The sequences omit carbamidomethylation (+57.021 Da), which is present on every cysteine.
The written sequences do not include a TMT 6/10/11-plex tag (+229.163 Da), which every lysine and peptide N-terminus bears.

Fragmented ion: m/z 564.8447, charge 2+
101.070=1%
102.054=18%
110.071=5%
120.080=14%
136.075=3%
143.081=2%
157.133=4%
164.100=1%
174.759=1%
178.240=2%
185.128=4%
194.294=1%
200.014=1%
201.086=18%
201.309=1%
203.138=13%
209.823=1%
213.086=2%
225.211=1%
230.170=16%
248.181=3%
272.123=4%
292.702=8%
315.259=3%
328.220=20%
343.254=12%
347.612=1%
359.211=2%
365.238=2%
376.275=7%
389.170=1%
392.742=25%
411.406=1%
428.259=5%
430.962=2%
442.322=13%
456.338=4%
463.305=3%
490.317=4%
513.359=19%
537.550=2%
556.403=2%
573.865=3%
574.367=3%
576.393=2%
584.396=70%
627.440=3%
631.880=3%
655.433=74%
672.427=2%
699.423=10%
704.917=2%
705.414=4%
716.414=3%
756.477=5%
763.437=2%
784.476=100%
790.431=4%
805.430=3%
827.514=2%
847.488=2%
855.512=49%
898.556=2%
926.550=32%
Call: LVAAAQ(deam)AALA
Conf.: 99%
PTMs: deamidation on Q6
Elemental formula: C48[13C]4H90N11[15N]O15
Calculated mass: 1127.6753 Da
Precursor error: -0.4 ppm
Share of listed intensity explained: 70%
Protein match: Albumin (ALB, P49064)
Order not fixed by the main ion series: L9-A10
Fragment annotation:
  143.081 internal AA
  185.128 y2-H2O
  201.086 internal AQ(deam)
  203.138 y2
  230.170 cleaved tag
  272.123 internal AAQ(deam)
  315.259 a1
  343.254 b1
  442.322 b2
  513.359 b3
  556.403 a4
  584.396 b4
  627.440 a5
  655.433 b5
  756.477 a6
  784.476 b6
  827.514 a7
  855.512 b7
  898.556 a8
  926.550 b8

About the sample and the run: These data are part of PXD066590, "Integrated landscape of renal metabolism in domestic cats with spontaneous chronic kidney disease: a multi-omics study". The origin of the sample is Felis catus. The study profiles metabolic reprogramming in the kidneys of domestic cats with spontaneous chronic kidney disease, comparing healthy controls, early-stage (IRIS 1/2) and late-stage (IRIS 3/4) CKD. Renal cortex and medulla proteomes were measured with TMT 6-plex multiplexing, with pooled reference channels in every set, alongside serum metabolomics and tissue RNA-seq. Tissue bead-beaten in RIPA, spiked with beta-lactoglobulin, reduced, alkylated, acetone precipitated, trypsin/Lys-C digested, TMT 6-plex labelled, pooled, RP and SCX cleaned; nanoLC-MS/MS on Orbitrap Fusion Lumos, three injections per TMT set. The sample: material: kidney medulla. Digestion was done with trypsin. The data come from Orbitrap Fusion Lumos.